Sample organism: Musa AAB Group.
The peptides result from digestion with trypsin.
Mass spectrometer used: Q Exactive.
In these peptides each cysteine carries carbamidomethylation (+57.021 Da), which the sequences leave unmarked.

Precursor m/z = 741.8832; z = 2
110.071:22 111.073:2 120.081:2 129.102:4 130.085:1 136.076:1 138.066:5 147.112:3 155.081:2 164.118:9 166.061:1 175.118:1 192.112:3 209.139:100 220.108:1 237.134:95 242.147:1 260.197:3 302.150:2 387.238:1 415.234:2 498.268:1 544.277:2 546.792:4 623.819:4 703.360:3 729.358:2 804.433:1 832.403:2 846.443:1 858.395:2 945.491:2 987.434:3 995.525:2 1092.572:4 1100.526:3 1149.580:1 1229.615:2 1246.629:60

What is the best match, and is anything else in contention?
HVPGFIENAEELK - 99%

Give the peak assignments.
147.112 is y1, 260.197 is y2, 703.360 is y6, 832.403 is y7, 945.491 is y8, 1149.580 is y10, 1246.629 is y11, 623.819 is y11++, 237.134 is b2, 129.102 is y1-H2O, 130.085 is y1-NH3, 1229.615 is y11-NH3, 209.139 is a2, 155.081 is int(PG), 302.150 is int(PGF), 415.234 is int(PGFI), 544.277 is int(PGFIE), 110.071 is imm(H), 120.081 is imm(F), 111.073 is imm(H) isotope

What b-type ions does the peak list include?
b2.

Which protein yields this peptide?
Glutaredoxin-dependent peroxiredoxin (GSMUA_324990.1, A0A8D7ATY7, Musa acuminata), residues 62 to 74; it is shared, with other genes numbering 2.

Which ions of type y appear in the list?
y1, y2, y6, y7, y8, y10 and y11.

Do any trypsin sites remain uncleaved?
No missed cleavages.